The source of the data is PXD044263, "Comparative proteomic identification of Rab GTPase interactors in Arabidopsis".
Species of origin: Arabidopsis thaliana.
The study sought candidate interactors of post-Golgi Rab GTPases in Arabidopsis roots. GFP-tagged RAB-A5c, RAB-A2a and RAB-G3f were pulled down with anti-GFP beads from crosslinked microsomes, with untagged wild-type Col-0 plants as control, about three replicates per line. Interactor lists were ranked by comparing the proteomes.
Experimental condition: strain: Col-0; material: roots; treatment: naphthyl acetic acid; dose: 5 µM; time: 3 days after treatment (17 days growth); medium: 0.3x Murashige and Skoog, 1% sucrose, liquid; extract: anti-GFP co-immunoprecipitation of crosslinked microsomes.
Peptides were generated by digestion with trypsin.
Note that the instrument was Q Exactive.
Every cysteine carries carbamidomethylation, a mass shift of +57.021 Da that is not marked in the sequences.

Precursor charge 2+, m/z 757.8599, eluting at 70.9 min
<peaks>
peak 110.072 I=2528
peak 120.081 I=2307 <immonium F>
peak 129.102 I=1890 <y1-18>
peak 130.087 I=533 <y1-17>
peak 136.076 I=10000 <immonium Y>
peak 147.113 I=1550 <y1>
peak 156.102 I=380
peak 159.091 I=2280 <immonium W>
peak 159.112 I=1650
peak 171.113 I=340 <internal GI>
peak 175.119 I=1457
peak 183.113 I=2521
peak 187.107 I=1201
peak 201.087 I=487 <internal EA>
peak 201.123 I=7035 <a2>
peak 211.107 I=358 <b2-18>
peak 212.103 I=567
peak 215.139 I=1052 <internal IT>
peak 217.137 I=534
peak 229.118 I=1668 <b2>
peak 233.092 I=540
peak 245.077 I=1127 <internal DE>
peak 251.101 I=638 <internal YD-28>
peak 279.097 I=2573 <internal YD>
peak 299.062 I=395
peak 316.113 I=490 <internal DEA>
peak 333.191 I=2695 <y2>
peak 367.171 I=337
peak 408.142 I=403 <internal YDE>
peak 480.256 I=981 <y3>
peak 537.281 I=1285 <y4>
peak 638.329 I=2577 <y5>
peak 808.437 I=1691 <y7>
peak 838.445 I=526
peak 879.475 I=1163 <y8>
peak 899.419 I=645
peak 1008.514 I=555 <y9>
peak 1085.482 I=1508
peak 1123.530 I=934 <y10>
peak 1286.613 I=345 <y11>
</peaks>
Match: EVYDEAGITGFWK
Match confidence: 0.99
Mods: none | Chemical formula: C71H99N15O22 | Mass error: -2.4 ppm | Matched intensity: 76% | Bond coverage: 10 of 12 | Residues whose order the peaks leave open: E1-V2, G7-I8